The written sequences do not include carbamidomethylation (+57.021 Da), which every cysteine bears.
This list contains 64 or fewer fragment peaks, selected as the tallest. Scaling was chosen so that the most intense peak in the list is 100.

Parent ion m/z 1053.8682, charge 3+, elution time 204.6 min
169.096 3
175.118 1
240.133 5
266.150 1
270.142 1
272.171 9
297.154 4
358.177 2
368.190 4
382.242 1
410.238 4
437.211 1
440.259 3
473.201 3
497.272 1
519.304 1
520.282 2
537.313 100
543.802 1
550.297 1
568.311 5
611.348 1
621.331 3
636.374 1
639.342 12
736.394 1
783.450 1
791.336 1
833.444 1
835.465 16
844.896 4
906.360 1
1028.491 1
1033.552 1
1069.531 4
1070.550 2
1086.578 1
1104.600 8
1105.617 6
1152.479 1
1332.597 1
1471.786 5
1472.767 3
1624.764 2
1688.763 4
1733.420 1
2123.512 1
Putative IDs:
1. PAAGLSAAPVPTAPAAGAPLM(ox)DFGNDFVPPAPR, near certain
Mods: oxidation on M21; Theoretical neutral mass: 3158.5859 Da; Precursor mass error: -1.0 ppm; Explained intensity: 88%; Bond coverage: 19 of 32; Source protein: Reticulon-4 (RTN4, Q9NQC3); Location: 59-91; Organism: Homo sapiens; Measured neutral mass: 3158.583 Da
Labelled peaks:
169.096 3 b(2)
175.118 1 y(1)
240.133 5 b(3)
266.150 1 int(PPA)
270.142 1 int(PTA)
272.171 9 y(2)
297.154 4 b(4)
358.177 2 int(PLM(ox))
368.190 4 int(PAAGA)
382.242 1 a(5)
410.238 4 b(5)
437.211 1 unassigned
440.259 3 y(4)
473.201 3 int(PLM(ox)D)
497.272 1 b(6)
519.304 1 unassigned
520.282 2 y(5)-NH3
537.313 100 y(5)
543.802 1 unassigned
550.297 1 b(7)-H2O
568.311 5 b(7)
611.348 1 a(8)
621.331 3 b(8)-H2O
636.374 1 y(6)
639.342 12 b(8)
736.394 1 b(9)
783.450 1 y(7)
791.336 1 unassigned
833.444 1 unassigned
835.465 16 b(10)
844.896 4 y(15)++
906.360 1 unassigned
1028.491 1 y(20)++
1033.552 1 b(12)
1069.531 4 y(10)
1070.550 2 unassigned
1086.578 1 b(13)-H2O
1104.600 8 b(13)
1105.617 6 unassigned
1152.479 1 unassigned
1332.597 1 unassigned
1471.786 5 b(18)
1472.767 3 unassigned
1624.764 2 unassigned
1688.763 4 unassigned
1733.420 1 unassigned
2123.512 1 unassigned

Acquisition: Taxonomy: Homo sapiens. Recorded for this sample: material: colorectal tissue, microdissected cells (FFPE); clinical group: adenoma. For digestion, trypsin was used. Fragmentation was carried out by HCD.